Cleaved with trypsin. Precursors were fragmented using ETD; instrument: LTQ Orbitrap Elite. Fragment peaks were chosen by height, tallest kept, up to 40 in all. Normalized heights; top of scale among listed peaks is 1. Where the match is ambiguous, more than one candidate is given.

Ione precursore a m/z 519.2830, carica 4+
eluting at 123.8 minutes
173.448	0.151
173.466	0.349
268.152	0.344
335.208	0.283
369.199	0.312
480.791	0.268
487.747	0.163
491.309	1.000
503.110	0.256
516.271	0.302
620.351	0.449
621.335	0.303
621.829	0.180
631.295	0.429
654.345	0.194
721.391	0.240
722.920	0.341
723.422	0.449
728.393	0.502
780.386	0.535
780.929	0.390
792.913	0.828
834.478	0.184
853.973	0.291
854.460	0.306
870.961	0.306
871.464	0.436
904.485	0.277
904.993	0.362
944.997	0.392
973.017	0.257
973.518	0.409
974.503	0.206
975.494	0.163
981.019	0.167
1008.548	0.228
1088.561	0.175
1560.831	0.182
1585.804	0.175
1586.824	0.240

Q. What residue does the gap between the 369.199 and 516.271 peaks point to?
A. Gap of 147.072 observed, consistent with residue mass 147.068 for phenylalanine (F).

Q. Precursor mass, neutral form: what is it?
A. 2073.103 Da, found by subtracting 1.00728 from the m/z and multiplying the difference by 4.

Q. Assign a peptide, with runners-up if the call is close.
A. VAFRETIVAPVPFDFTHK [confident, 99%]

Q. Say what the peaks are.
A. 268.152: z2, 369.199: z3, 516.271: z4, 631.295: z5, 487.747: z8²⁺, 621.335: z11²⁺, 728.393: z13²⁺, 792.913: z14²⁺, 870.961: z15²⁺, 335.208: c3, 491.309: c4, 620.351: c5, 721.391: c6, 834.478: c7, 722.920: c13²⁺, 853.973: c15²⁺, 904.485: c16²⁺, 973.017: c17²⁺, 975.494: z8+H, 723.422: c13²⁺ 13C, 871.464: z15²⁺ 13C, 904.993: c16²⁺ 13C, 973.518: c17²⁺ 13C

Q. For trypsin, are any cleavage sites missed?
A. Yes, 1; the enzyme did not cut after R4.

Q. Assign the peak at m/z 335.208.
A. The peak at m/z 335.208 is the ion c3, which here means the first 3 residues (VAF), charge 1+.

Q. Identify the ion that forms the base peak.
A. The ion c4 gives the peak at m/z 491.309; it corresponds to the first 4 residues (VAFR), charge 1+.